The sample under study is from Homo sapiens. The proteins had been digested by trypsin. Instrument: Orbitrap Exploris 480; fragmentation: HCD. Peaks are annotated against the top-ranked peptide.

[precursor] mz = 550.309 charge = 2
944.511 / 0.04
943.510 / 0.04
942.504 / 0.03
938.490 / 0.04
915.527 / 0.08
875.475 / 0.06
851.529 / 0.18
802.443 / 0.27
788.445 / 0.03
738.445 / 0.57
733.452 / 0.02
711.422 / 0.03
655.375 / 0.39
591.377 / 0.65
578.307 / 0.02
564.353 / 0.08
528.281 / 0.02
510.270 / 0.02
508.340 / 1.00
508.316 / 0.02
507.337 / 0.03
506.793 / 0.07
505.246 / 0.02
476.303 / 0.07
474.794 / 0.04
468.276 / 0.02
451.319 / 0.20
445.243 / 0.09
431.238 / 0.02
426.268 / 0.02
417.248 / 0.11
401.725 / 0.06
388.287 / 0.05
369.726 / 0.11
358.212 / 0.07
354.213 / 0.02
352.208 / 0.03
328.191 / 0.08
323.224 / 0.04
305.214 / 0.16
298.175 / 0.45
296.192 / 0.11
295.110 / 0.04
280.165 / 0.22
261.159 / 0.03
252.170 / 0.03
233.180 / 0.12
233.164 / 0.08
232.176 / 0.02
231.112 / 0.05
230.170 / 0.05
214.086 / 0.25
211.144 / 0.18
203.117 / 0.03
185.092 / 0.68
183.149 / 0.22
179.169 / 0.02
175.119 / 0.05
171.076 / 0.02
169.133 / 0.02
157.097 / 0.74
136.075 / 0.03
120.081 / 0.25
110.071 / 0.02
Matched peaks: 120.081 = immonium F | 157.097 = a2 | 183.149 = internal PL-CO | 185.092 = b2 | 211.144 = internal PL | 233.164 = internal LF-CO | 261.159 = internal LF | 280.165 = b3-H2O | 295.110 = internal FM[+15.9949] | 298.175 = b3 | 305.214 = whole tag | 358.212 = internal PLF | 369.726 = y4-CH4SO^2 | 401.725 = y4^2 | 417.248 = a4 | 445.243 = b4 | 451.319 = y1 | 474.794 = y6-CH4SO^2 | 505.246 = internal PLFM[+15.9949] | 506.793 = y6^2 | 508.340 = y2 | 528.281 = b5-CH4SO | 591.377 = y3-CH4SO | 655.375 = y3 | 738.445 = y4-CH4SO | 802.443 = y4 | 851.529 = y5-CH4SO | 915.527 = y5
Assignment: SPLFM[+15.9949]GK[+304.2071], probability 0.99
Modified residues: oxidation on M5 and a TMTpro tag on K7; Chemical formula: C44[13C]7H83N9[15N]2O13S; Monoisotopic mass: 1098.6068 Da; Cleavages seen: 6 of 6; Organism: Homo sapiens